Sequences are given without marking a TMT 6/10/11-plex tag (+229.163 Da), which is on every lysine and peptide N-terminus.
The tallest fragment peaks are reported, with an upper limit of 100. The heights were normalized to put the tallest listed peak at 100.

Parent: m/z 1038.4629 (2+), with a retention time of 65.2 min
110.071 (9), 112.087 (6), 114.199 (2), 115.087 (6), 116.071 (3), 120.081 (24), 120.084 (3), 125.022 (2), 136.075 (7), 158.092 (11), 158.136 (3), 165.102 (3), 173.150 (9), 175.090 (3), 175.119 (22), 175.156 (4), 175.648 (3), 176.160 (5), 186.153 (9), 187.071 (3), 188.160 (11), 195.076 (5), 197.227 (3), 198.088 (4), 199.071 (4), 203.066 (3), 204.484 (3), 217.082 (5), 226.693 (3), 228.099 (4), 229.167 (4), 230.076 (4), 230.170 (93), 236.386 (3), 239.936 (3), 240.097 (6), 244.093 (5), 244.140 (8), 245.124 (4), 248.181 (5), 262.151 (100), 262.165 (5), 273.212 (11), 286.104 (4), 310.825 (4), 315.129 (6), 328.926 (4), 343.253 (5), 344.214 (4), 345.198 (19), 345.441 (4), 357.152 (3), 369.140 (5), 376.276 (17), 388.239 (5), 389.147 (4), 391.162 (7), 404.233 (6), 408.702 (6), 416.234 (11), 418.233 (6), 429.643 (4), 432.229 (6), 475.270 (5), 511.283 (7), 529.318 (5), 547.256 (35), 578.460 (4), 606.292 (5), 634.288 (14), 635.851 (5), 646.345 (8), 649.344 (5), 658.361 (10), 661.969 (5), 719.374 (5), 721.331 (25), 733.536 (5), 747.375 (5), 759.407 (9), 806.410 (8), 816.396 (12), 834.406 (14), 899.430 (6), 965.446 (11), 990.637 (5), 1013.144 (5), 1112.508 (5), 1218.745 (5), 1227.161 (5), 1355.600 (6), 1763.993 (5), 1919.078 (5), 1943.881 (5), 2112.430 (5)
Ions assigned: y1 at 175.119, y2 at 262.151, y7 at 721.331, b1 at 345.198, b2 at 432.229, b3 at 547.256, b4 at 634.288, b5 at 747.375, b6 at 834.406, b7 at 965.446, b8 at 1112.508, b10 at 1355.600, y1-NH3 at 158.092, y2-H2O at 244.140, y2-NH3 at 245.124, b6-H2O at 816.396, a2 at 404.233, a4 at 606.292, a5 at 719.374, a6 at 806.410, QDA internal at 315.129, DAMA internal at 389.147, FQD internal at 391.162, imm. R-NH3 at 112.087, imm. F at 120.081, intact tag at 230.170
Proposed peptides:
* DSDSLSMFQDAMAADSR (confidence 0.99)
Modified residues: only the fixed ones
Elemental formula: C81[13C]4H135N22[15N]O33S2
Calculated mass: 2074.9139 Da
Precursor error: -1.3 ppm
Intensity explained: 56%
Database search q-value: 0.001
Residues whose order the peaks leave open: Q9-D10, A11-D15

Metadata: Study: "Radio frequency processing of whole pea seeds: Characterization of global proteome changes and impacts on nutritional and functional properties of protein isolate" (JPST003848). Derived from Lathyrus oleraceus subsp. oleraceus. The sample: material: seed protein isolate. The proteins were cleaved with trypsin. Mass spectrometer: Q Exactive. Fragmentation method: HCD.